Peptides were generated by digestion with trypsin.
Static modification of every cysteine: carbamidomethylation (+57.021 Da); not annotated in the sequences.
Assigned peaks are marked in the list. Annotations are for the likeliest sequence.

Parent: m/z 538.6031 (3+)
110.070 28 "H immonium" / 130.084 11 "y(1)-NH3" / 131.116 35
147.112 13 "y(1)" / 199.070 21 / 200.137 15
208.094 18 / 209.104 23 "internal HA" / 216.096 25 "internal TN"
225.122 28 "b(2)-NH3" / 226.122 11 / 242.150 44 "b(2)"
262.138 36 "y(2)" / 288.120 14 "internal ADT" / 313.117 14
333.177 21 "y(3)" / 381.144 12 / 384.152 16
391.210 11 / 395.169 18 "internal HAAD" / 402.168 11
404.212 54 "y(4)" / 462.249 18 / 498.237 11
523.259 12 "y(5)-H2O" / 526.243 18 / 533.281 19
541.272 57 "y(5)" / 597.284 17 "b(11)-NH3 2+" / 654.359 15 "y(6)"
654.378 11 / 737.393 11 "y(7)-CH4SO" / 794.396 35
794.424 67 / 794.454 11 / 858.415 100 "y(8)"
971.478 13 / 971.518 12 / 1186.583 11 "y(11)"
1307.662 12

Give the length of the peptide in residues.
Number of residues: 15.

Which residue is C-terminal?
Lysine (K)

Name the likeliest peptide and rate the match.
LQADTNIGM(ox)IHAADK
Estimated confidence: 0.99
Alternative assignments: nothing close

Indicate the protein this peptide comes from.
Pesticidal crystal protein Cry1Be (cry1Be, O85805), residues 969 to 983 (shared; other genes: 14).

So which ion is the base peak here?
m/z 858.415 corresponds to y(8), i.e. the last 8 residues (GMIHAADK), charge 1+.

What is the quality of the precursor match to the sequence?
Since the calculated m/z is 538.6032, the error works out to -0.3 ppm.